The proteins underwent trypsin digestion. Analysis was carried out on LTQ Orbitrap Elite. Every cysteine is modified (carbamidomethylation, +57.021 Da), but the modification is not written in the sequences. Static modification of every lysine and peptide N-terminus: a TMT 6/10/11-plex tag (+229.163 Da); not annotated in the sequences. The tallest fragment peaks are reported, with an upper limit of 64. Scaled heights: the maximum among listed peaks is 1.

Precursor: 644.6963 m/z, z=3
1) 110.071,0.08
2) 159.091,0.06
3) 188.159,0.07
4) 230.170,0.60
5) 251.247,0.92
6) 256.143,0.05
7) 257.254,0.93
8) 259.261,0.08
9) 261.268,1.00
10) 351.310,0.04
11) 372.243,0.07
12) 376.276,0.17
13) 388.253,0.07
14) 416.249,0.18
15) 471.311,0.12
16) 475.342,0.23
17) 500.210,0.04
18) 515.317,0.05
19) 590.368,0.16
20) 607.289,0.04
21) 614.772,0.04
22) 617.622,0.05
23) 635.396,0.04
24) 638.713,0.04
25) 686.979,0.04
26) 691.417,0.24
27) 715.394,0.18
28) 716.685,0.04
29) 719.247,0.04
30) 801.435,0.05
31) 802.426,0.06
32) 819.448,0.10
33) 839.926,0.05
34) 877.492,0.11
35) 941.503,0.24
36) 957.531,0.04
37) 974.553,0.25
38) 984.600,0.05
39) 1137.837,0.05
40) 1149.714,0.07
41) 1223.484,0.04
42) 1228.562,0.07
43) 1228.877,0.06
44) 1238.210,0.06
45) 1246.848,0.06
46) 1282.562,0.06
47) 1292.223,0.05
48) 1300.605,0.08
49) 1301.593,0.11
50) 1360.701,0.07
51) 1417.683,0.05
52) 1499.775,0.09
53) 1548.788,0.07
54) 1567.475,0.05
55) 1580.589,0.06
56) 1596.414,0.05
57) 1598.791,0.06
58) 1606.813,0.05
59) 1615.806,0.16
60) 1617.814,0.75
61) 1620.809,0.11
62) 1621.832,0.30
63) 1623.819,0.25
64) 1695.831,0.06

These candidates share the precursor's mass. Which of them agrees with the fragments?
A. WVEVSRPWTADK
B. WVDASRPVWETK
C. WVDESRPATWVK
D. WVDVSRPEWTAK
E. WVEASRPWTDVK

Choose E, WVEASRPWTDVK. The counts of b and y ions that match are 3 for A, 3 for B, 4 for C, 3 for D and 10 for E.

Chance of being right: 0.99
Annotation:
159.091,immonium W
230.170,whole tag
376.276,y1
388.253,a1
416.249,b1
475.342,y2
500.210,int. PWTD
515.317,b2
590.368,y3
691.417,y4
715.394,b4
802.426,b5
877.492,y5
941.503,b6-NH3
957.531,y6-NH3
974.553,y6